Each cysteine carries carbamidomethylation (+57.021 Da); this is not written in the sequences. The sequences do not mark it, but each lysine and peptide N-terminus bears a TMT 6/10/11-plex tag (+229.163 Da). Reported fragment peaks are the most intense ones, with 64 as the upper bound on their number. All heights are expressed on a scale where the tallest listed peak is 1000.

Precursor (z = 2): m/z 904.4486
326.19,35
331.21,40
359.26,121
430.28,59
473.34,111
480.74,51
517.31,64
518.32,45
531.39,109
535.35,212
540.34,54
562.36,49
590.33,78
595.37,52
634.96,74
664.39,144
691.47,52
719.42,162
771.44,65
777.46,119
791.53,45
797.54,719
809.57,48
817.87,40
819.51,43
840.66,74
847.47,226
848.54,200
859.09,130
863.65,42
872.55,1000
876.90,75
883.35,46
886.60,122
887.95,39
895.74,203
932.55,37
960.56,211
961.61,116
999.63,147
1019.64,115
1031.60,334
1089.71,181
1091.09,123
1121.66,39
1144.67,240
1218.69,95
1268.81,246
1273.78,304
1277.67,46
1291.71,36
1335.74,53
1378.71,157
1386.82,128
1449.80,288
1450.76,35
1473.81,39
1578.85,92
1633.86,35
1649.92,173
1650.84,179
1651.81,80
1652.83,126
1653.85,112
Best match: EACEQLAIELSCR
Probability correct: 0.99
Modified residues: only the fixed ones
Explained intensity: 47%
Bonds covered: 12 of 12
Protein match: ATP-dependent DNA helicase Q5 (RECQL5, O94762)
Residues: 270-282
Taxon: Homo sapiens
Residues whose order the peaks leave open: none
Identified fragments:
331.21 → a1
359.26 → b1
430.28 → b2
517.31 → y4-18
535.35 → y4
562.36 → a3
590.33 → b3
664.39 → y5
691.47 → a4
719.42 → b4
777.46 → y6
819.51 → a5
847.47 → b5
848.54 → y7
895.74 → prec-18^2
932.55 → a6
960.56 → b6
961.61 → y8
1031.60 → b7
1089.71 → y9
1144.67 → b8
1218.69 → y10
1273.78 → b9
1378.71 → y11
1386.82 → b10
1449.80 → y12
1450.76 → y12+i
1473.81 → b11
1633.86 → b12

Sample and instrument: The sample under study is from Homo sapiens. Experimental condition: run type: fraction series; strain: Jurkat; material: cells; health: T-cell acute lymphoblastic leukemia cell line; time: 4 hours; tmt channels: vehicle (DMSO) x3, ALV1 1 µM, ALV2 1 µM; fraction: 12. Cleavage enzyme: trypsin. MS instrument: Orbitrap Fusion Lumos | fragmentation: CID. Fragments were measured at unit resolution, so match them within 0.5 m/z.